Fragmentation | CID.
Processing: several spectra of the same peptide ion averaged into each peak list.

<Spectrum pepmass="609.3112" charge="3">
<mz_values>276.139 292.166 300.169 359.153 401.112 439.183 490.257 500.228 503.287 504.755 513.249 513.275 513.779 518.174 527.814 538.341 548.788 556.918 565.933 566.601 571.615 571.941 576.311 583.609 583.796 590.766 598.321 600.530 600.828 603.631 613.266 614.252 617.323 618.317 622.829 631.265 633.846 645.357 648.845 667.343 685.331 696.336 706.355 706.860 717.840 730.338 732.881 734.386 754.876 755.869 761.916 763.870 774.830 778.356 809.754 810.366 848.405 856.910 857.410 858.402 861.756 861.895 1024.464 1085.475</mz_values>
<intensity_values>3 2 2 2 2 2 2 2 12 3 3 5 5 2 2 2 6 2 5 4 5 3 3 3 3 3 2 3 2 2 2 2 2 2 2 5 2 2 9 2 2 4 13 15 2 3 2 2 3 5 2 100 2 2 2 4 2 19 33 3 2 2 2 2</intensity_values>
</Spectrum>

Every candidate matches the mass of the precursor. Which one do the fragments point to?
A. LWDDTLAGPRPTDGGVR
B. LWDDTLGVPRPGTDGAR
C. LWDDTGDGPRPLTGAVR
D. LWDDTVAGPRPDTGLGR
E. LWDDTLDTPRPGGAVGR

D
Number of matched b and y ions: 7 for A, 8 for B, 8 for C, 13 for D and 7 for E.

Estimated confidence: 99%
Assignments: y(5) (503.287); y(6) (618.317); y(10)++ (513.275); y(11)++ (548.788); y(12)++ (598.321); y(13)++ (648.845); y(14)++ (706.355); y(15)++ (763.870); y(16)++ (856.910); y(16)+++ (571.615); b(2) (300.169); b(5) (631.265); b(6) (730.338); b(8) (858.402); y(10)-NH3++ (504.755); y(15)-H2O++ (754.876); y(16)-NH3++ (848.405); b(5)-H2O (613.266); precursor-NH3+++ (603.631); int(WDDT) (518.174); y(10)++ M+1 (513.779); y(16)+++ M+1 (571.941); y(14)++ M+1 (706.860); y(16)++ M+1 (857.410)